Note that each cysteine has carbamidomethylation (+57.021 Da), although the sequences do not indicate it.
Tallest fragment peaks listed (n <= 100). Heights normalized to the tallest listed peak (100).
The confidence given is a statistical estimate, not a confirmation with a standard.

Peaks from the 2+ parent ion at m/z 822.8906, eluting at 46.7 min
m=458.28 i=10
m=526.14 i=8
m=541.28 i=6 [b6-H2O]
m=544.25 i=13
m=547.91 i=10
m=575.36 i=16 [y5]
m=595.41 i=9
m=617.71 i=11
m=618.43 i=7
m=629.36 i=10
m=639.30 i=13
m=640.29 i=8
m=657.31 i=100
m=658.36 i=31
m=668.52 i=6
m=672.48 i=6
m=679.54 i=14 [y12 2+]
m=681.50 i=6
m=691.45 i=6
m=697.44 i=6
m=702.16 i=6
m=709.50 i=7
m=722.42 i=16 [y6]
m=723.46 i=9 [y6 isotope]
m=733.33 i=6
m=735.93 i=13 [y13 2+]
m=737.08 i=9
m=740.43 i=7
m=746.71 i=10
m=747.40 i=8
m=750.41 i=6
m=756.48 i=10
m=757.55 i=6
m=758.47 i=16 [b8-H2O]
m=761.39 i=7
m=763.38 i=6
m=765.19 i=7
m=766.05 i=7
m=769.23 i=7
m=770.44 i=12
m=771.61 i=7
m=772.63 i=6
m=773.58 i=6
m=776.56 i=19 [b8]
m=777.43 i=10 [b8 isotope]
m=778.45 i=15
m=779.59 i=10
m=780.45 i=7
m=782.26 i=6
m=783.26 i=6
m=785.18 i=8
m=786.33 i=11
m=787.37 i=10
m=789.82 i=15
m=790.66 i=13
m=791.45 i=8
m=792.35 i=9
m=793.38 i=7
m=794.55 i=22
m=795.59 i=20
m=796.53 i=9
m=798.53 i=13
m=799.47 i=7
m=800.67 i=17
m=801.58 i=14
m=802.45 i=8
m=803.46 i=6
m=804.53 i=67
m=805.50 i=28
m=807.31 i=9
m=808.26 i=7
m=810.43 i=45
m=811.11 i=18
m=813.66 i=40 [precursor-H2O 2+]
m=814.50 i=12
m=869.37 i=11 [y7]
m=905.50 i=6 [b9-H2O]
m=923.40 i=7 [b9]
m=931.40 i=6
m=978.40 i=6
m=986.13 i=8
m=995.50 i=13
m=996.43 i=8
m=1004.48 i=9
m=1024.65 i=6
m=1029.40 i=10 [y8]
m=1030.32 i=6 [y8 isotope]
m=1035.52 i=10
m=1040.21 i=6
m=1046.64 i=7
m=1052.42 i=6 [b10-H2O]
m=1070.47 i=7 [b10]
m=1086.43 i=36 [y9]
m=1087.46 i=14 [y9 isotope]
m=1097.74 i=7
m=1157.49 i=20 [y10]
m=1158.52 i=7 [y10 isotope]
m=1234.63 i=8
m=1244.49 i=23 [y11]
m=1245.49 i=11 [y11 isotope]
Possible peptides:
1. SSLLSAGCFFGDEVR, probability 99%
PTMs: only the fixed ones | Formula: C71H109N19O24S | Precursor mass error: +3.2 ppm | Share of listed intensity explained: 26% | Backbone bonds with an ion: 9 of 14 | Precursor neutral mass: 1643.767 Da | Cleavage: one end was not made by the enzyme

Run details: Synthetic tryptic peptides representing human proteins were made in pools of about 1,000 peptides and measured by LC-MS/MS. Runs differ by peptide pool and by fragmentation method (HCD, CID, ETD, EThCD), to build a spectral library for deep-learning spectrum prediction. The peptide ions were fragmented by CID; the mass spectrometer was Orbitrap Fusion ETD. The fragment scans are low resolution (about ±0.5 m/z). Material: synthetic peptides.